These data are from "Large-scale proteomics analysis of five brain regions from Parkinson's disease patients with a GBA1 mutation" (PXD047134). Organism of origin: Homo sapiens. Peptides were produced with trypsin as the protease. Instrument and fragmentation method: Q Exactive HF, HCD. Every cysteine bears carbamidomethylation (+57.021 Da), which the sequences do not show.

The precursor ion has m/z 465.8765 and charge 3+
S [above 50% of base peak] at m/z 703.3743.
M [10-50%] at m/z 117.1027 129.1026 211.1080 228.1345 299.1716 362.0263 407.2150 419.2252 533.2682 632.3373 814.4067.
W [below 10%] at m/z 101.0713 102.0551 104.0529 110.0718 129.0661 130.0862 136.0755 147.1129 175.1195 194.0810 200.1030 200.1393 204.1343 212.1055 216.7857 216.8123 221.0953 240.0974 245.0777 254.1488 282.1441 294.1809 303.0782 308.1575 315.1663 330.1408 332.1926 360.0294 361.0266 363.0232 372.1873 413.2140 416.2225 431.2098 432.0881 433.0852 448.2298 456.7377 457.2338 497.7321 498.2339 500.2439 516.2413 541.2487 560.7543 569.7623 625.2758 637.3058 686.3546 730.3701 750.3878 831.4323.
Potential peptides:
  EQGSDEISHHEK (prob. 0.90)
Mods: none
Elemental formula: C56H86N18O24
Theoretical neutral mass: 1394.6062 Da
Error: +1.0 ppm
Explained intensity: 14%
From protein: Caldesmon (CALD1, Q05682)
Species: Homo sapiens
Stretches of unproven order: E1-Q2, D5-E6, S8-H9, H10-E11
Peak labels: y1 (147.1129), y3 (413.2140), y5 (637.3058), y6 (750.3878), y8^2 (497.7321), y9^2 (541.2487), y10^2 (569.7623), y1-H2O (129.1026), y1-NH3 (130.0862), y7-H2O^2 (431.2098), y10-H2O^2 (560.7543), y11-NH3^2 (625.2758), b2-H2O (240.0974), a1 (102.0551), imm Q (101.0713), imm H (110.0718), y8^2 isotope (498.2339)
Apparently also in the isolation window: VQAVNSQGK (2+, m/z 465.75): y2 (204.1343), b2 (228.1345), b3 (299.1716), y3 (332.1926), y4 (419.2252), y5 (533.2682), y6 (632.3373), y7 (703.3743), y8 (831.4323)